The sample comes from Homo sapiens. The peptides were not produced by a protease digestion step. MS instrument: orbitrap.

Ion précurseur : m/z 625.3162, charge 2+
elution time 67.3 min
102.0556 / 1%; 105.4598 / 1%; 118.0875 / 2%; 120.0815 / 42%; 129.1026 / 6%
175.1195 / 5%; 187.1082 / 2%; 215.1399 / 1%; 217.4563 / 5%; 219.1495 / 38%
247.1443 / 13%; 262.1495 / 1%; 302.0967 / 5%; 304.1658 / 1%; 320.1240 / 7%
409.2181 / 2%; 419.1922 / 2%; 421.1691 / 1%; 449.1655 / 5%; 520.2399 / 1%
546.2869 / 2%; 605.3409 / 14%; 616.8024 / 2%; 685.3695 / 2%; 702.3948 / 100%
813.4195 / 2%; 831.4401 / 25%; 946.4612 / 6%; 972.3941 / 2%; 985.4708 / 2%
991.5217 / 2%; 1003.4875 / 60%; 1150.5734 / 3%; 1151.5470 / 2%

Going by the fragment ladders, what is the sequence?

Precursor neutral mass is 1248.618 Da (m/z 625.3162, charge state 2+).

y ladder from the C-terminus, baseline water + proton = 19.018:
y1 175.1195: +156.1017 = R
y2 262.1495: +87.0300 = S
y3 409.2181: +147.0686 = F
y5 605.3409: +196.1228 = tentatively P + V, order unknown
y6 702.3948: +97.0539 = P
y7 831.4401: +129.0453 = E
y8 946.4612: +115.0211 = D
y9 1003.4875: +57.0263 = G
MH+ - last y ion: 246.14 = tentatively F + V, order unknown

Reading the b ions from the N-terminus, with a proton (1.007) as the start:
b2 247.1443: +246.1370 = tentatively F + V, order unknown
b3 304.1658: +57.0215 = G
b4 419.1922: +115.0264 = D

Partial sequence: [246.1370 Da]GDEP[196.1228 Da]FSR.

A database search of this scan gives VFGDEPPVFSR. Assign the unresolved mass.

246.1370: VF, 246.137 by calculation
196.1228: PV, 196.121 by calculation
Its calculated mass is 1248.614 Da, and the precursor gives 1248.618.

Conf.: 99%
Identified fragments:
mz,ion
102.0556,Imm-E
120.0815,Imm-F
175.1195,y1
219.1495,a2
247.1443,b2
262.1495,y2
302.0967,GDE internal
304.1658,b3
320.1240,FGD internal
409.2181,y3
419.1922,b4
449.1655,FGDE internal
605.3409,y5
616.8024,p-NH3++
685.3695,y6-NH3
702.3948,y6
813.4195,y7-H2O
831.4401,y7
946.4612,y8
985.4708,y9-H2O
1003.4875,y9